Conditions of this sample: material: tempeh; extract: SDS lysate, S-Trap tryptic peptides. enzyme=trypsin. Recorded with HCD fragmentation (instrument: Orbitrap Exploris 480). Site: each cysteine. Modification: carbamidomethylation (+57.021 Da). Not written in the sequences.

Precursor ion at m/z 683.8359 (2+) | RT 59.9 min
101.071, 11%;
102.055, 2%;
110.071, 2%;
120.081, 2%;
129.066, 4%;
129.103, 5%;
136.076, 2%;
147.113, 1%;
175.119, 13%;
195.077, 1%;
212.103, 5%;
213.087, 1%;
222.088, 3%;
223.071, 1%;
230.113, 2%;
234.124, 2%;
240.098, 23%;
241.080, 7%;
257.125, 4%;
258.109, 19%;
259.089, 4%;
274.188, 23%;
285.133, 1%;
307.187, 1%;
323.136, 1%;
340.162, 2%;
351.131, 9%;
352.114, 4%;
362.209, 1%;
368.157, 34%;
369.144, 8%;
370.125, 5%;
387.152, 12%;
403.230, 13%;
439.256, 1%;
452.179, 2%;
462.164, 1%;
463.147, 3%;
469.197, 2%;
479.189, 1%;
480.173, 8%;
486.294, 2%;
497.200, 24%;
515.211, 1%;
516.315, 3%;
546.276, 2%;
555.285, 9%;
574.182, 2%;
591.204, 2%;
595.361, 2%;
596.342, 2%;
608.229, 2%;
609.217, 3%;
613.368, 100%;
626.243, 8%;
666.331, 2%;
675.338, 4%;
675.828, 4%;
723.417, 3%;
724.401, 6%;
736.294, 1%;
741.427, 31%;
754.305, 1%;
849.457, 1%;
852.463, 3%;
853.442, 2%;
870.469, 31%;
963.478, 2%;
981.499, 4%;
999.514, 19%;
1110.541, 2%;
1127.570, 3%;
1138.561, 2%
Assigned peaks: 101.071 [imm(Q)] | 102.055 [imm(E)] | 175.119 [y1] | 212.103 [a2] | 222.088 [b2-H2O] | 223.071 [b2-NH3] | 230.113 [int. QE-CO] | 240.098 [b2] | 257.125 [int. QQ] | 258.109 [int. QE] | 274.188 [y2] | 307.187 [y5++] | 340.162 [a3] | 351.131 [b3-NH3] | 362.209 [y6-H2O++] | 368.157 [b3] | 369.144 [int. QEE-H2O] | 387.152 [int. QEE] | 403.230 [y3] | 439.256 [int. PLEV] | 479.189 [b4-H2O] | 480.173 [b4-NH3] | 497.200 [b4] | 515.211 [int. QQEE] | 516.315 [y4] | 555.285 [y9-H2O++] | 595.361 [y5-H2O] | 596.342 [y5-NH3] | 608.229 [b5-H2O] | 609.217 [b5-NH3] | 613.368 [y5] | 626.243 [b5] | 723.417 [y6-H2O] | 724.401 [y6-NH3] | 736.294 [b6-H2O] | 741.427 [y6] | 754.305 [b6] | 852.463 [y7-H2O] | 853.442 [y7-NH3] | 870.469 [y7] | 981.499 [y8-H2O] | 999.514 [y8] | 1110.541 [y9-NH3] | 1127.570 [y9]
Best candidate: [Gln->pyro-Glu]-QQQEEQPLEVR - 0.99
Modifications: cyclisation to pyroglutamate on the N-terminus | Calculated monoisotopic mass: 1365.6525 Da | Precursor error: +3.5 ppm | Backbone bonds with an ion: 9 of 10 | Order not shown by the fragments: Q1-Q2